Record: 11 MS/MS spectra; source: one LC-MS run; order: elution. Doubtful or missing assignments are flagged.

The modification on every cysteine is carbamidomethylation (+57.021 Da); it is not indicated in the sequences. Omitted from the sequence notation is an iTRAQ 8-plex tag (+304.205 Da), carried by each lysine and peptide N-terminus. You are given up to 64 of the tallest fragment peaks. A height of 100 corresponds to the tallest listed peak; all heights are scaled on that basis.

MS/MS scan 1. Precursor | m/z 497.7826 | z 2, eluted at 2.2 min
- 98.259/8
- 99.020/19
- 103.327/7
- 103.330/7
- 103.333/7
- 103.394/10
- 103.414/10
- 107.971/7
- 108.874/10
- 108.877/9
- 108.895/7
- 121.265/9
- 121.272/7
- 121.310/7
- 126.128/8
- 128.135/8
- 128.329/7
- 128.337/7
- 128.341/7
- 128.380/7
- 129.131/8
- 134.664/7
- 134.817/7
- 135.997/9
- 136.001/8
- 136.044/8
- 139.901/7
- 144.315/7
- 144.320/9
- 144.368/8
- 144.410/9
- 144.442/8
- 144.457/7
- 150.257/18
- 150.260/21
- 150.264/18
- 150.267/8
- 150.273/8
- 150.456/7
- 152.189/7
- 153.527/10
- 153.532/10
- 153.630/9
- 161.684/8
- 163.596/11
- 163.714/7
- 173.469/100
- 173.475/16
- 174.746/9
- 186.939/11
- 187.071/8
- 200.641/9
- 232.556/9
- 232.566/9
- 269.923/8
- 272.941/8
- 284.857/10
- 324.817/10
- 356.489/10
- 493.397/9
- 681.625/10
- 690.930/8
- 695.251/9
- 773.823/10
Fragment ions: no ion series assigned
Ranked matches: no confident match

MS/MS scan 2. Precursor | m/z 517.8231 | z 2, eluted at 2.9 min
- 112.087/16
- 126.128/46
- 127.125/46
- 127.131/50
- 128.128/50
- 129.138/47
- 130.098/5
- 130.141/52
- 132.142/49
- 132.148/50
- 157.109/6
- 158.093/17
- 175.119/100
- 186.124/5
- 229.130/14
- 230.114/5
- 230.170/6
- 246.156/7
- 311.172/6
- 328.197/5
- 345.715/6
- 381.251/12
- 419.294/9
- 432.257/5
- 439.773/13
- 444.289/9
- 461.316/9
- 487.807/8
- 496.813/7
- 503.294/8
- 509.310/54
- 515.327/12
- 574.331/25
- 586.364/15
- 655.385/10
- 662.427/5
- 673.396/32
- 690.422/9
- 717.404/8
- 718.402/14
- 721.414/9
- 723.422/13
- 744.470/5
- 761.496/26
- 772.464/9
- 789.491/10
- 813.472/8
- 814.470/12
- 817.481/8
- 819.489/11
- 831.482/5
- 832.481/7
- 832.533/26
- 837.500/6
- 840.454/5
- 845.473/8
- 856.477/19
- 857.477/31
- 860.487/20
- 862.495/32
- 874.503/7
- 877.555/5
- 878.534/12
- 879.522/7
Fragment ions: 112.087 R-NH3 immonium | 157.109 y1-H2O | 158.093 y1-NH3 | 175.119 y1 | 229.130 y2-NH3 | 230.114 int(AAS) | 246.156 y2 | 328.197 y3-NH3 | 345.715 b4 2+ | 432.257 y4 | 461.316 b1 | 503.294 y5 | 509.310 precursor-NH3 2+ | 515.327 b2-NH3 | 574.331 y6 | 586.364 b3-NH3 | 662.427 a4 | 673.396 b4-NH3 | 690.422 b4 | 761.496 a5 | 772.464 b5-NH3 | 789.491 b5
Ranked matches:
- RAASVAR 85%
- RASAVAR 5%
The fragments do not clearly separate these candidates.
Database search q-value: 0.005

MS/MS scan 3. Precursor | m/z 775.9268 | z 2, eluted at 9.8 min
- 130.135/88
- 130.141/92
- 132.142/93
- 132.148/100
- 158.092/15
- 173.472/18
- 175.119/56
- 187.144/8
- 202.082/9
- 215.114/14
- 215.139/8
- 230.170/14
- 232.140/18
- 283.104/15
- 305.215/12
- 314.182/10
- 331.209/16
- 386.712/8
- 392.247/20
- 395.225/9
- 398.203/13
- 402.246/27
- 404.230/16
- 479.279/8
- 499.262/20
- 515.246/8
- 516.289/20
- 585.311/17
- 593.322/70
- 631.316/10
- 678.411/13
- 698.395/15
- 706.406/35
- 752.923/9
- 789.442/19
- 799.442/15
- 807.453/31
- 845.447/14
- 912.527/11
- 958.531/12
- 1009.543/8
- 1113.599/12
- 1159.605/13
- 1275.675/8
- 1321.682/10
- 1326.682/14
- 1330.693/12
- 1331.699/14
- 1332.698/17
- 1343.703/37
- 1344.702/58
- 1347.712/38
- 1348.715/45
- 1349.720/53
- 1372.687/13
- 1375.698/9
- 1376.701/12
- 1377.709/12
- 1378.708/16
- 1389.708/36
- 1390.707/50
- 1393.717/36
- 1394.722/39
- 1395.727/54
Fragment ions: no ion series assigned
Ranked matches: no peptide assigned

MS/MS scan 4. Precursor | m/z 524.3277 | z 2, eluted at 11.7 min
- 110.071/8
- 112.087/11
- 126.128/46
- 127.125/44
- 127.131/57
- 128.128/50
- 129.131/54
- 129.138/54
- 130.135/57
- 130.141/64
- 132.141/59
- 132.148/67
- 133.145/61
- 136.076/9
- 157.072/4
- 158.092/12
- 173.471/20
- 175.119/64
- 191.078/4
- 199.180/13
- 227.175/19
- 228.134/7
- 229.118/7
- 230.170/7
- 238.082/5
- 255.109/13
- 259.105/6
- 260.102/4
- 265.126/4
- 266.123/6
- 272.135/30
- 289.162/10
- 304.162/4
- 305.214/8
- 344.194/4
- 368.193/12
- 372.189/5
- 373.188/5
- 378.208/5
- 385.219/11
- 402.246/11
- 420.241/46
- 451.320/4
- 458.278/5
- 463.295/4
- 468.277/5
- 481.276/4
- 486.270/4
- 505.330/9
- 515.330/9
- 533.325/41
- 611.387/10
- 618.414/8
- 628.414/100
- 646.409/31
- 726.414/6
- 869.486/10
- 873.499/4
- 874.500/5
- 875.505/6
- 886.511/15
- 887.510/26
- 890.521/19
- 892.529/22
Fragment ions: 112.087 R-NH3 immonium | 158.092 y1-NH3 | 175.119 y1 | 305.214 whole tag | 515.330 b2 | 533.325 y5 | 628.414 b3
Ranked matches:
- LPLTSGR 35%

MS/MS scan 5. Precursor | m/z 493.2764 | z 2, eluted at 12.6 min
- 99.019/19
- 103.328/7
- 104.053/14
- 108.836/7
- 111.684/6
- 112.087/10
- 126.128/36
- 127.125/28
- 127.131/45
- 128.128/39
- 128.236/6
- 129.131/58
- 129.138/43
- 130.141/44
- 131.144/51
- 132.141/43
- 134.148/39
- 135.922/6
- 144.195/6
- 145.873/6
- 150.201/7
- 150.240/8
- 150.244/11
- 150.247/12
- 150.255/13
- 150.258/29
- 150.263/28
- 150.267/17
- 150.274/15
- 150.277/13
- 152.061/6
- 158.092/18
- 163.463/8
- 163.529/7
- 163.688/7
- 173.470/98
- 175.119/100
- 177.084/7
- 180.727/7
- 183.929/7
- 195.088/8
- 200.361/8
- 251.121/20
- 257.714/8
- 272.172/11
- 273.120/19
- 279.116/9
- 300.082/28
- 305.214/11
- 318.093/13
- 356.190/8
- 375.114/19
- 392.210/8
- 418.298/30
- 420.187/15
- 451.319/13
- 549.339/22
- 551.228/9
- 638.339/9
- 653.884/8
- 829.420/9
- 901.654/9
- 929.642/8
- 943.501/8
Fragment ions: no ion series assigned
Ranked matches: no peptide assigned

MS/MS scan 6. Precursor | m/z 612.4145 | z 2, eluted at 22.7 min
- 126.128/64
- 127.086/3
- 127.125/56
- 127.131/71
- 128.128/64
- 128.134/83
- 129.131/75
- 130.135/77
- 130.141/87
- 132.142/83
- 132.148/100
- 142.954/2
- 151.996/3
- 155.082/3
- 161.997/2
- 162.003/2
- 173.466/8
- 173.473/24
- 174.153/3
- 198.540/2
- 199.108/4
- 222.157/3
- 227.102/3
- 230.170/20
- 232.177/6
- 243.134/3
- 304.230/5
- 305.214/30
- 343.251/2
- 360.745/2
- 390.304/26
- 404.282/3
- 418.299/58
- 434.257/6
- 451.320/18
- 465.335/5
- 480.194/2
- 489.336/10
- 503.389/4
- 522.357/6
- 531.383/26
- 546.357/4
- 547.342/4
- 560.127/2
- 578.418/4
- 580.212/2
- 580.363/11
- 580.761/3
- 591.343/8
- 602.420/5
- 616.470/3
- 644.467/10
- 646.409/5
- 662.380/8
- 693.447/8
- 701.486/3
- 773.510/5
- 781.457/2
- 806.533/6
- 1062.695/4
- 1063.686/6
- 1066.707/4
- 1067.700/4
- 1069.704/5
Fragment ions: no ion series assigned
Ranked matches: unknown

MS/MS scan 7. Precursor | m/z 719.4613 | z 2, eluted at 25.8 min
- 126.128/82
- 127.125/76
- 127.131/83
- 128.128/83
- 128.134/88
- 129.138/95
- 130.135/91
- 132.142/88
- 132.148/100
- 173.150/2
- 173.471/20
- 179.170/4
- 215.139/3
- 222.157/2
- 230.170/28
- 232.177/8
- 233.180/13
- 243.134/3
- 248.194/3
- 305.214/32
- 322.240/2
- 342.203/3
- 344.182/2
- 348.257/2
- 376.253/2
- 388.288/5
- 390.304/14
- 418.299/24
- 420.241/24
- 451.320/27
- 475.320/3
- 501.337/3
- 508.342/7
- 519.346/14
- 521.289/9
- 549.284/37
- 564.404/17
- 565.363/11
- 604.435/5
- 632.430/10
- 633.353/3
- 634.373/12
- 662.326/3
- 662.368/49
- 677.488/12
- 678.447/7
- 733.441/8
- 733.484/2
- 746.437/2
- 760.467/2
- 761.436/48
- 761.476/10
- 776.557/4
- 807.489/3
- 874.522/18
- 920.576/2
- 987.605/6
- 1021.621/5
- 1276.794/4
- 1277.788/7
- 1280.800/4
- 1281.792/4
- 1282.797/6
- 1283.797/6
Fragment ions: 305.214 whole tag | 420.241 b1 | 451.320 y1 | 501.337 y6-NH3 2+ | 521.289 a2 | 549.284 b2 | 564.404 y2 | 634.373 a3 | 662.368 b3 | 677.488 y3 | 733.441 a4 | 761.436 b4 | 776.557 y4 | 874.522 b5 | 987.605 b6
Ranked matches:
- DELVIIK 90%
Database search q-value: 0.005
Protein's organism: Saccharomyces cerevisiae

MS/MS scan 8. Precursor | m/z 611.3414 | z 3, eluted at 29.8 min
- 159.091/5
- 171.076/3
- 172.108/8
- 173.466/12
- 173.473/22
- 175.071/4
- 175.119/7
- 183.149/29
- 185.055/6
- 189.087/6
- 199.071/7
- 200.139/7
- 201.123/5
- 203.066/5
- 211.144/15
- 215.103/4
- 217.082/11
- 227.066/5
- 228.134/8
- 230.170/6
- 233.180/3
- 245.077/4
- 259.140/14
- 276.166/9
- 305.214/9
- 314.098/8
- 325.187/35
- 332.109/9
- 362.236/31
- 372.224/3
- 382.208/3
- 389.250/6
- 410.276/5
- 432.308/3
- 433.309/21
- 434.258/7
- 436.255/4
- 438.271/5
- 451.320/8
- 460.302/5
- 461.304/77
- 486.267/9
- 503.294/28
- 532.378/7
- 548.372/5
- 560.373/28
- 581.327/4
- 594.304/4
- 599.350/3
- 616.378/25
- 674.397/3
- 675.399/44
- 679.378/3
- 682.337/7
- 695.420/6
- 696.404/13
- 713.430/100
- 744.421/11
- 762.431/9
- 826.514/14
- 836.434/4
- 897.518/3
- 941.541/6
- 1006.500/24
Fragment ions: no ion series assigned
Ranked matches: no reliable match

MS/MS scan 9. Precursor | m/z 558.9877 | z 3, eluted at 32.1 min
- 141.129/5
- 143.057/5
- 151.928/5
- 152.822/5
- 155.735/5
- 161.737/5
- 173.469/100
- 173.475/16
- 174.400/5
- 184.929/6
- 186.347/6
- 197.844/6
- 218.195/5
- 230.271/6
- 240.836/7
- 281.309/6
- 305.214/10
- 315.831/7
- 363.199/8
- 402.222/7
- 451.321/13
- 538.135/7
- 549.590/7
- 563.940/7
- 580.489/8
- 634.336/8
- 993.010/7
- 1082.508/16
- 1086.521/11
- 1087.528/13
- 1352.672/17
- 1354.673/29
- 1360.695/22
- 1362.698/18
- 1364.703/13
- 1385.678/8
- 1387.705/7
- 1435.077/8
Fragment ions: no ion series assigned
Ranked matches: no reliable match

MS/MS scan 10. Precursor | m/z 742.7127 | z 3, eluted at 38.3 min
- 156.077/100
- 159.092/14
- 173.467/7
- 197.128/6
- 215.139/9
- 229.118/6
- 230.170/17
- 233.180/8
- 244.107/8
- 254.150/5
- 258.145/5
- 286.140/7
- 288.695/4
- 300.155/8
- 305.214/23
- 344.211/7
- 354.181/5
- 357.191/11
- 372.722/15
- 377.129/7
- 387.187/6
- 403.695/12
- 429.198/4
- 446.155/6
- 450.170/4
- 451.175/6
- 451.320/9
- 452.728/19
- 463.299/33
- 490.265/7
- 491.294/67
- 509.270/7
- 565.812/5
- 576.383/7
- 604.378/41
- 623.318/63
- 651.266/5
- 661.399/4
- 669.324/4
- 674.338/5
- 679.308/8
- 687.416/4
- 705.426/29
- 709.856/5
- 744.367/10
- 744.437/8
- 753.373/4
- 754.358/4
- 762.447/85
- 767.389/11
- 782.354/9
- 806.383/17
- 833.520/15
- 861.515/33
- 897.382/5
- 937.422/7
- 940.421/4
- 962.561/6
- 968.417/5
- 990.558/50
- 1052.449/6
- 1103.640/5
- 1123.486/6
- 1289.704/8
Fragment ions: no ion series assigned
Ranked matches: no reliable match

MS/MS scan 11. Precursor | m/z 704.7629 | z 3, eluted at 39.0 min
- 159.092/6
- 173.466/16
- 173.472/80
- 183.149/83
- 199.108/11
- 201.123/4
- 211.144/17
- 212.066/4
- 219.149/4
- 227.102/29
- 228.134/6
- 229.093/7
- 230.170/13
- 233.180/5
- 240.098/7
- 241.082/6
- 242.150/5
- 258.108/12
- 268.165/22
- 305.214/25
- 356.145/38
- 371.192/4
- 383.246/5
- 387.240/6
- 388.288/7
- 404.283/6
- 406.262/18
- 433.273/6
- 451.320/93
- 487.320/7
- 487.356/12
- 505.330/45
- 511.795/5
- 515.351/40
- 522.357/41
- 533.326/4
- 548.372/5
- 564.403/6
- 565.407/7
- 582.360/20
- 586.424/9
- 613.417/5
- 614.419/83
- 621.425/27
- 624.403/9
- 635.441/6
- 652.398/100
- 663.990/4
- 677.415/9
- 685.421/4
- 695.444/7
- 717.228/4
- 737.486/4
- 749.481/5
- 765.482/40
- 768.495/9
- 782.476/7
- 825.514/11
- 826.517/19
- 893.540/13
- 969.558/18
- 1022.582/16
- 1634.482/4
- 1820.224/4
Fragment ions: no ion series assigned
Ranked matches: no peptide assigned

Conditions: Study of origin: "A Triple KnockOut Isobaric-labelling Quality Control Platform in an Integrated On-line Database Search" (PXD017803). This sample is of Saccharomyces cerevisiae origin. Yeast digests labelled with TMTpro following the SL-TMT protocol; analysed on Orbitrap Fusion/Fusion Lumos by real-time search SPS-MS3 or high-resolution MS2. Protease for the digest: trypsin. The experiment used HCD for fragmentation.